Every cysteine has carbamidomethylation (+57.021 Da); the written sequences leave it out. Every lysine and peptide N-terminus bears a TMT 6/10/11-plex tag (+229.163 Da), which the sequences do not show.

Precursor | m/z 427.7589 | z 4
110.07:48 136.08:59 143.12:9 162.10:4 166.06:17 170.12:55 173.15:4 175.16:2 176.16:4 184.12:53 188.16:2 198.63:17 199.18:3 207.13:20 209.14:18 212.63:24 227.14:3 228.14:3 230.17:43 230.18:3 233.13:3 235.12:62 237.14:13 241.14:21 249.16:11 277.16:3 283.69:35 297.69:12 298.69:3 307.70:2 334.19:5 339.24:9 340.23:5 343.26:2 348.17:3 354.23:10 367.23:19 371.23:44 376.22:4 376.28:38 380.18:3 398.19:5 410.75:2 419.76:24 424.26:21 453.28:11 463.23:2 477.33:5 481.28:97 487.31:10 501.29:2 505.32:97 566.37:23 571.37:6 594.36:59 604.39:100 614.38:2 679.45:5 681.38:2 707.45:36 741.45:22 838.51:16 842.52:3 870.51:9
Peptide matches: {"HGGILYPHVEK": "99%"}
Mods: only the fixed ones
Formula: C74[13C]8H128N18[15N]2O19
Monoisotopic mass: 1706.9874 Da
Mass error: +11.2 ppm
Neutral mass: 1707.006 Da
Order not shown by the fragments: none
Fragment matches:
- 110.07: imm. H
- 136.08: imm. Y
- 184.12: b1++
- 207.13: int. PH-CO
- 209.14: int. HV-CO
- 212.63: b2++
- 228.14: int. GGI
- 230.17: tag ion
- 235.12: int. PH
- 237.14: int. HV
- 241.14: b3++
- 249.16: int. LY-CO
- 277.16: int. LY
- 297.69: b4++
- 334.19: int. PHV
- 339.24: a1
- 354.23: b5++
- 367.23: b1
- 371.23: y4++
- 376.28: y1
- 398.19: int. YPH
- 410.75: y5-H2O++
- 419.76: y5++
- 424.26: b2
- 453.28: a3
- 463.23: int. PHVE
- 481.28: b3
- 487.31: y2-H2O
- 501.29: y6++
- 505.32: y2
- 566.37: a4
- 594.36: b4
- 604.39: y3
- 614.38: y8++
- 679.45: a5
- 707.45: b5
- 741.45: y4
- 838.51: y5
- 842.52: a6
- 870.51: b6

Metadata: Taxon: Desulfitobacterium hafniense DCB-2. The proteins had been digested by trypsin. Fragmentation was carried out by HCD, with Orbitrap Fusion Lumos as the instrument.